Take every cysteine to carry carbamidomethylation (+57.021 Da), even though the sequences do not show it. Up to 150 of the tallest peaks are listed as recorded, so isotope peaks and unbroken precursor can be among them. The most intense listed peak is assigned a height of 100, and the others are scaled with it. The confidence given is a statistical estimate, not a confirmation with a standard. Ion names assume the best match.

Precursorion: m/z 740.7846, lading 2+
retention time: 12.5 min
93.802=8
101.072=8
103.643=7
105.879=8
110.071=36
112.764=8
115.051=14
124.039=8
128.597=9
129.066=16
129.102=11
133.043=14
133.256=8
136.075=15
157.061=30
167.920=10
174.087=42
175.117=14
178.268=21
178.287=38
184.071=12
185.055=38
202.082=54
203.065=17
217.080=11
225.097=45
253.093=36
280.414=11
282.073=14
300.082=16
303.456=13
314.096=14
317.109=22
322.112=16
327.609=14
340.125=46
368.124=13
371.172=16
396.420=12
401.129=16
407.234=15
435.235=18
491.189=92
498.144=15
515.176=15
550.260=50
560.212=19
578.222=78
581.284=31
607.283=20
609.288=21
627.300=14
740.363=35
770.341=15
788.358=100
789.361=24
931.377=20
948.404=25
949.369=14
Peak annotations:
mz,ion
491.189,y_4
578.222,y_5 +S
788.358,y_7 +PL
202.082,b_2 +NS
317.109,b_3 +D
560.212,y_5-H2O
770.341,y_7-H2O
184.071,b_2-H2O
185.055,b_2-NH3
300.082,b_3-NH3
515.176,b_5-H2O
174.087,a_2
203.065,internal-SD
225.097,internal-SH
253.093,internal-HD
322.112,internal-SHD-H2O
340.125,internal-SHD
435.235,internal-PLSH
550.260,internal-PLSHD
607.283,internal-PLSHDG
110.071,Imm-H
133.043,Imm-C(cam)
136.075,Imm-Y
789.361,y_7 M+1
Peptide matches: {"NSDSECPLSHDGY": 0.99}
Molecular formula: C59H85N17O26S
Theoretical neutral mass: 1479.5572 Da
Error: -1.7 ppm
Intensity explained: 61%
Backbone bonds with an ion: 5 of 12
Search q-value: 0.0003
Source protein: Pro-epidermal growth factor (EGF, P01133)
Residues: 971-983
Measured neutral mass: 1479.555 Da

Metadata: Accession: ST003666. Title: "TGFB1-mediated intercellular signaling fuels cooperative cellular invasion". Organism of origin: Homo sapiens. Conditioned media from leader and follower cultures; label-free LC-MS/MS proteomics on Orbitrap Fusion Lumos, searched against human UniProtKB/Swiss-Prot. Protease used: trypsin. Tandem mass spectra were obtained on Thermo Orbitrap Fusion Lumos Tribrid by means of HCD fragmentation.